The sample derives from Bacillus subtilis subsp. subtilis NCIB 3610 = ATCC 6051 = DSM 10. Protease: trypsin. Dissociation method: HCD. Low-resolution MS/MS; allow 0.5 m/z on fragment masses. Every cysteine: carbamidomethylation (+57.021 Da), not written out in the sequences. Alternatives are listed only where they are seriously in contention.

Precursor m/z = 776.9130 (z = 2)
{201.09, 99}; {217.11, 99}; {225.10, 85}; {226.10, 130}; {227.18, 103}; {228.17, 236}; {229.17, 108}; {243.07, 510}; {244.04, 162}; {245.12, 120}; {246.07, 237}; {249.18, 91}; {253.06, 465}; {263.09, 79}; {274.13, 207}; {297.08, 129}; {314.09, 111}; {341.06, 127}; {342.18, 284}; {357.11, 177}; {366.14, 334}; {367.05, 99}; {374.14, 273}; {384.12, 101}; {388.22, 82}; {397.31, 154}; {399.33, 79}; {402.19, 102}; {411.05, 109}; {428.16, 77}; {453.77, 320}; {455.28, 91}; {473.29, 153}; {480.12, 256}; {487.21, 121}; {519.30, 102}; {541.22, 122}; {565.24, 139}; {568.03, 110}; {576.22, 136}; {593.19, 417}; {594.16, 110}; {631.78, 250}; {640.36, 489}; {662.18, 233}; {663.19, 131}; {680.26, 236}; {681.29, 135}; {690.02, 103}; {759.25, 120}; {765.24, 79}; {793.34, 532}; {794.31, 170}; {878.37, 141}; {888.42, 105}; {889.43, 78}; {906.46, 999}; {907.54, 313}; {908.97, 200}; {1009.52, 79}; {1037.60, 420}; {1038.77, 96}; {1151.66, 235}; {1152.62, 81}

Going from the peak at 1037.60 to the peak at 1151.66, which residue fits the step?
Gap 114.06: asparagine (N), residue mass 114.04.

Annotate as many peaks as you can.
b8 (906.46); b7 (793.34); b11^2 (640.36); b2 (253.06); b9 (1037.60); b5 (593.19); b3 (366.14); b8^2 (453.77); b8+i (907.54); b4 (480.12); b6 (680.26); b10 (1151.66); y3 (274.13); b7+i (794.31); b7^2 (397.31); a5 (565.24); b5-NH3 (576.22); b6+i (681.29); b5+i (594.16); b8-H2O (888.42); b12^2 (690.02); y4 (402.19); y4-H2O (384.12); b3+i (367.05); b9+i (1038.77); a2 (225.10); b10+i (1152.62); a9 (1009.52); a7 (765.24); y8-H2O^2 (428.16)

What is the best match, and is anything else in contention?
DHINLSLLMNQVGV (prob. 0.99)